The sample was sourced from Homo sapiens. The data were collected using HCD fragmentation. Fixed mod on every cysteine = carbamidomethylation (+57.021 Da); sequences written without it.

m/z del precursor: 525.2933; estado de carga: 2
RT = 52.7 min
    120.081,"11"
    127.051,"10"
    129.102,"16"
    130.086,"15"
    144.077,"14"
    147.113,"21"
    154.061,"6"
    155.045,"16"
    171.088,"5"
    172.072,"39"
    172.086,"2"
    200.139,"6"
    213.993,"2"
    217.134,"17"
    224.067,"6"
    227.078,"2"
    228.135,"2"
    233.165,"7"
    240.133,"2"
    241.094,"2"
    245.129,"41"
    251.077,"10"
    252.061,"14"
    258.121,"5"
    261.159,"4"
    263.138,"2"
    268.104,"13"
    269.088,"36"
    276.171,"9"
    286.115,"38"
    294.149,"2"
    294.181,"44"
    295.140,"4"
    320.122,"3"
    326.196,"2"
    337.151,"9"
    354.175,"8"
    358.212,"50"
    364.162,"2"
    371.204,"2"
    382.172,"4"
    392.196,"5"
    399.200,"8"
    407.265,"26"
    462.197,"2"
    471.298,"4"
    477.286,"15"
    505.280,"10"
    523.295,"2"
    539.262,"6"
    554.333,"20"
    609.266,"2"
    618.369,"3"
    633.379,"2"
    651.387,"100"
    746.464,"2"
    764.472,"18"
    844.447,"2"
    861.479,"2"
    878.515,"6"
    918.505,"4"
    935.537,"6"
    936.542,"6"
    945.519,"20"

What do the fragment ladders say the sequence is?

The precursor m/z of 525.2933 at charge 2+ translates to a neutral mass of 1048.572 Da.

Here is the y series, read from the C-terminus and starting from water plus a proton (19.018):
y1 147.113: +128.095 = K
y2 294.181: +147.068 = F
y3 407.265: +113.084 = L/I
y4 554.333: +147.068 = F
y5 651.387: +97.054 = P
y6 764.472: +113.085 = L/I
y7 878.515: +114.043 = N
y8 935.537: +57.022 = G
What is left from the last y ion to MH+: 114.04 = N

b series, read from the N-terminus, beginning at a proton (1.007):
b2 172.072: +171.065 = possibly G + N
b3 286.115: +114.043 = N
b4 399.200: +113.085 = L/I

The matched peptide is NGNLPFLFK, calculated mass 1048.571 Da. Caveat: nothing in these steps tells L from I.

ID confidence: 99%
Matched peaks: y5 (651.387); int. LPF (358.212); y2 (294.181); int. PF (245.129); b2 (172.072); b3 (286.115); b3-NH3 (269.088); y3 (407.265); y1 (147.113); y4 (554.333); y6 (764.472); int. PF-CO (217.134); y1-H2O (129.102); b2-NH3 (155.045); y1-NH3 (130.086); a2 (144.077); b3-H2O (268.104); imm. F (120.081); int. PFLF (505.280); y2-H2O (276.171); b4 (399.200); int. FL-CO (233.165); y8 isotope (936.542); y8 (935.537); y7 (878.515); int. NL-CO (200.139); b2-H2O (154.061); a3 (258.121); y8-NH3 (918.505); int. LPFL (471.298); int. FL (261.159); b4-NH3 (382.172); y5^2 (326.196); a4 (371.204); int. NL (228.135)